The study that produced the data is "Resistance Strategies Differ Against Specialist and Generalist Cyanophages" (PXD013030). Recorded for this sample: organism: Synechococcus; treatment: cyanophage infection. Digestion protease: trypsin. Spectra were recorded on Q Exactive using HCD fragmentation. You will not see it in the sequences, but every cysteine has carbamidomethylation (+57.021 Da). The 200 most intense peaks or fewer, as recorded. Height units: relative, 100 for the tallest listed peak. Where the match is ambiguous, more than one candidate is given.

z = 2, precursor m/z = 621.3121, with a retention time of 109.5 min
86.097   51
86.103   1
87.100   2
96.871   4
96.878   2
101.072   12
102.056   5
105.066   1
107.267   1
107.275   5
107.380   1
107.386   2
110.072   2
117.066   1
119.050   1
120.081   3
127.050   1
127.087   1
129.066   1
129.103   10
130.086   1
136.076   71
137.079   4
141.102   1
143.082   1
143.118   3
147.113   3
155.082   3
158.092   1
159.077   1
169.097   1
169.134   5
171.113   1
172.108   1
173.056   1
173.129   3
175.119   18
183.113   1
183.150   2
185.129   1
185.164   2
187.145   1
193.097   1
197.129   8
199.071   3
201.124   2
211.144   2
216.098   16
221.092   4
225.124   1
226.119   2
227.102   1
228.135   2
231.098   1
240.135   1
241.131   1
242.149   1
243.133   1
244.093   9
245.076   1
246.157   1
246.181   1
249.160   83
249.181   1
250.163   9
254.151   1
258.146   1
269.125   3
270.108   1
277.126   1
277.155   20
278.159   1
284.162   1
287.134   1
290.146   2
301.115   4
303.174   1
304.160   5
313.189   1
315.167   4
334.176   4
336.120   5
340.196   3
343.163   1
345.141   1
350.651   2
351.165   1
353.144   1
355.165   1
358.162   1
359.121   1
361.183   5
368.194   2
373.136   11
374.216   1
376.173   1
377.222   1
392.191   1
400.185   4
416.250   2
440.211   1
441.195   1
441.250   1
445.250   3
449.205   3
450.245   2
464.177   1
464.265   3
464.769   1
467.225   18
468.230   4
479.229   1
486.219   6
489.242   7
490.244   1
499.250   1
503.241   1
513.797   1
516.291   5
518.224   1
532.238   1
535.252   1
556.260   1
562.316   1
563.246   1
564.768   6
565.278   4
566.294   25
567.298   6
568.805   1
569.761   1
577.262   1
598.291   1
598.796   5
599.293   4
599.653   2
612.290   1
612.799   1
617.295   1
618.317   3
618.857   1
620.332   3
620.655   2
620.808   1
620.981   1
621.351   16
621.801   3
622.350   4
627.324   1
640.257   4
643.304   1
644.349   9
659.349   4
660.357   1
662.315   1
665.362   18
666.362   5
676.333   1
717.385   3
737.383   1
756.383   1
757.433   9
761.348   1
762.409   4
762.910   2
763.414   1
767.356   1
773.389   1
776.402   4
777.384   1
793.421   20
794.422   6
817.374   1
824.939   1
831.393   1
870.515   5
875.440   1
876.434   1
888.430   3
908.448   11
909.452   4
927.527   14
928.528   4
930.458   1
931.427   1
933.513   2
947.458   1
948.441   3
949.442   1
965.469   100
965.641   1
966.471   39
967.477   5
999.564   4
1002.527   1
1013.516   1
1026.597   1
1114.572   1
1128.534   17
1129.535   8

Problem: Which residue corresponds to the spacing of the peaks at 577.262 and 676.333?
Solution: The gap equals 99.071 and corresponds to valine (V), which has a residue mass of 99.068.

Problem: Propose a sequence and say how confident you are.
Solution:
1. LYGDQVVYER (99%)

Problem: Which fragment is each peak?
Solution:
- y8, 965.469
- a2, 249.160
- Y immonium, 136.076
- L/I immonium, 86.097
- y8 iso1, 966.471
- y4, 566.294
- b2, 277.155
- y6, 793.421
- y3, 467.225
- y5, 665.362
- y1, 175.119
- y9, 1128.534
- internal DQ-CO, 216.098
- Q immonium, 101.072
- y7, 908.448
- internal DQ, 244.093
- a2 iso1, 250.163
- y9 iso1, 1129.535
- y4 iso1, 567.298
- y6 iso1, 794.422
- y9²⁺, 564.768
- internal YGD, 336.120
- y8 iso2, 967.477
- E immonium, 102.056
- y2, 304.160
- y5 iso1, 666.362
- b3, 334.176
- internal GDQ, 301.115
- y7 iso1, 909.452
- y3 iso1, 468.230
- internal GDQV, 400.185
- internal YG, 221.092
- Y immonium iso1, 137.079
- b4, 449.205
- y8-NH3, 948.441
- L/I immonium iso1, 87.100
- internal QV, 228.135
- b2 iso1, 278.159
- b6, 676.333
- internal YG-CO, 193.097
- y8-NH3 iso1, 949.442
- internal GD, 173.056
- y8-H2O, 947.458
- internal YGDQ, 464.177
- internal DQV, 343.163
- b5, 577.262
- y9-NH3²⁺, 556.260
- y1-NH3, 158.092
- y2-NH3, 287.134